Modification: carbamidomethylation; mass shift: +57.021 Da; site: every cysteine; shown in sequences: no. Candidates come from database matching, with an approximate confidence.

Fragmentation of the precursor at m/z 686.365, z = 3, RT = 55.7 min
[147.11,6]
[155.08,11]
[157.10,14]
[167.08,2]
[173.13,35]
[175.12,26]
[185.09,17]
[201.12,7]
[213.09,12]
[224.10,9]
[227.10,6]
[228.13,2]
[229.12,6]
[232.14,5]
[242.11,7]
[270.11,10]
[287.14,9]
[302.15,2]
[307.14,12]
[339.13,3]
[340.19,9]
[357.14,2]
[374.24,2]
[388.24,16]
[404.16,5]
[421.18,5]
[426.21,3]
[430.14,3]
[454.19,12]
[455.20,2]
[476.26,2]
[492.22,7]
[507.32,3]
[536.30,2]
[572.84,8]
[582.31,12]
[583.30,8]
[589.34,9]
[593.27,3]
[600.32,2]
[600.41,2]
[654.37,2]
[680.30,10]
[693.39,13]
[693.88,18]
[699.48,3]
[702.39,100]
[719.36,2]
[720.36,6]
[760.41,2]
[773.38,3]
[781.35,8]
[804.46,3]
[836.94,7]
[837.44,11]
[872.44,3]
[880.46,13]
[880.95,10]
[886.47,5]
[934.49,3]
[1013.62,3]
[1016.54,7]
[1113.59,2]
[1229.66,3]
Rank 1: SLPSGPDPELLTLHPDGRR
Match confidence: 99%
PTMs: none
Cleavages seen: 9 of 18
Order not shown by the fragments: S1-L2, G5-D7, P8-E9, T12-H14, P15-D16, G17-R18
Assigned peaks:
ion	m/z
internal-GP	155.08
internal-PS-CO	157.10
internal-PS-H2O	167.08
a2	173.13
y1	175.12
internal-PS	185.09
b2	201.12
internal-PD	213.09
internal-PSG-H2O	224.10
internal-PE	227.10
internal-PSG	242.11
internal-GPD	270.11
internal-PEL	340.19
internal-SGPD	357.14
y3	388.24
internal-PDGR	426.21
internal-PSGPD	454.19
y8++	476.26
y5-H2O	582.31
y5-NH3	583.30
y10++	589.34
y5	600.32
y12-H2O++	693.39
y12-NH3++	693.88
y12++	702.39
y6-H2O	719.36
y6-NH3	720.36
y15++	836.94
y15++ M+1	837.44
y16++	880.46
y8-NH3	934.49

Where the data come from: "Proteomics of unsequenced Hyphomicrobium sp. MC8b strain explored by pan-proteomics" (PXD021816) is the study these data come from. The sample derives from Hyphomicrobium sp. MC8b. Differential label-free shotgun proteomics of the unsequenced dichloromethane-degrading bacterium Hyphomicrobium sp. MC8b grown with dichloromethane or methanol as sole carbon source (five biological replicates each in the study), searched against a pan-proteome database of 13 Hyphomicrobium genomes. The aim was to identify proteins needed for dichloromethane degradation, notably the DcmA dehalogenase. Proteins were cut into peptides with trypsin. Data were collected on Q Exactive HF.